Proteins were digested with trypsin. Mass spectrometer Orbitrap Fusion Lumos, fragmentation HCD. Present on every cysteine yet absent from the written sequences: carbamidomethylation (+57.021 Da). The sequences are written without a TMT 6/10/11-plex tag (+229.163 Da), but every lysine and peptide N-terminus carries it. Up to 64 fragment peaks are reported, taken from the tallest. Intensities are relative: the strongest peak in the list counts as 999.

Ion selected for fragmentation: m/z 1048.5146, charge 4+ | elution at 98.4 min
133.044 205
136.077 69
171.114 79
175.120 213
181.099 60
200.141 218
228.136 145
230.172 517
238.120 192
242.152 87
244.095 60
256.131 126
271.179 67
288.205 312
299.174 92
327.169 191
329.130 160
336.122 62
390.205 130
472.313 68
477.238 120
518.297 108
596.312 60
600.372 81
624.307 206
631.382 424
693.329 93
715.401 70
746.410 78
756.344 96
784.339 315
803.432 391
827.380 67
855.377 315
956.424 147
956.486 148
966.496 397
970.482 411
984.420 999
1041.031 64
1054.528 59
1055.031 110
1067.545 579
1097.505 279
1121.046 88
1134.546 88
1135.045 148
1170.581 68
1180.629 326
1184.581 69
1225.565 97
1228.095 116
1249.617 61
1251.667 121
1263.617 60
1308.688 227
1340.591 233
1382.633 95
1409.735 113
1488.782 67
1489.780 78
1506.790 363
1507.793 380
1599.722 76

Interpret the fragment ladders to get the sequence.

For the precursor at m/z 1048.5146 in charge state 4+, the neutral mass is 4190.029 Da.

y-ion series, C-terminus onward, starting at 19.018 (water plus a proton):
y1 175.120: +156.102 = R
y2 288.205: +113.085 = L/I
y4 518.297: +230.092 = possibly E + T, or M + V (order not shown)
y5 631.382: +113.085 = L/I
y6 746.410: +115.028 = D
y7 803.432: +57.022 = G
y8 966.496: +163.064 = Y
y9 1067.545: +101.049 = T
y10 1180.629: +113.084 = L/I
y11 1251.667: +71.038 = A
y12 1308.688: +57.021 = G
y13 1409.735: +101.047 = T
y14 1506.790: +97.055 = P
MH+ exceeds the last y ion by 2684.25, corresponding to an unread stretch

b series | from N-terminus | start H+ (1.007):
b1 390.205: +389.198 = C(+57.02) with the terminal +229.16
b2 477.238: +87.033 = S
b3 624.307: +147.069 = F
b4 784.339: +160.032 = C(+57.02)
b5 855.377: +71.038 = A
b6 984.420: +129.043 = E
b7 1097.505: +113.085 = L/I
b8 1225.565: +128.060 = Q
b9 1340.591: +115.026 = D

Given the precursor mass, the b ion at 1340.591 and the y ion at 1506.790 break bonds that are 1344.66 apart: an unread stretch

These steps get as far as CSFCAELQD{1344.66}PTGALTYGDL{230.092}LR, leaving the gaps open. L = Leu or Ile.

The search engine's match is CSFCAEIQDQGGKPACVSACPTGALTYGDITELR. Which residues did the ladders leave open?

QGGK[+229.1629]PAC[+57.0215]VSAC[+57.0215] accounts for the 1344.66 gap (calc. 1344.648).
TE accounts for the 230.092 gap (calc. 230.090).
The whole peptide comes to 4189.995 Da, against 4190.029 measured.

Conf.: 99%
Peak identities: 984.42: b6; 1067.55: y9; 230.17: intact tag; 631.38: y5; 970.48: b13^2; 966.50: y8; 803.43: y7; 1507.79: y14 isotope; 1506.79: y14; 1180.63: y10; 784.34: b4; 855.38: b5; 288.21: y2; 1097.51: b7; 1340.59: b9; 1308.69: y12; 175.12: y1; 624.31: b3; 133.04: C(cam) immonium; 238.12: internal PTG-H2O; 327.17: internal PTGA; 329.13: internal PAC; 1135.05: b16^2 isotope; 956.42: a6; 390.21: b1; 256.13: internal PTG; 1251.67: y11; 477.24: b2; 1409.74: y13; 1055.03: b15^2 isotope; 518.30: y4; 1225.57: b8; 756.34: a4; 1134.55: b16^2; 242.15: internal IQ; 600.37: internal QGGK; 1489.78: y14-H2O isotope; 746.41: y6; 136.08: Y immonium; 472.31: internal GGK; 827.38: a5; 1488.78: y14-H2O; 271.18: y2-NH3; 336.12: internal YGD; 596.31: a3; 244.10: internal QD; 1054.53: b15^2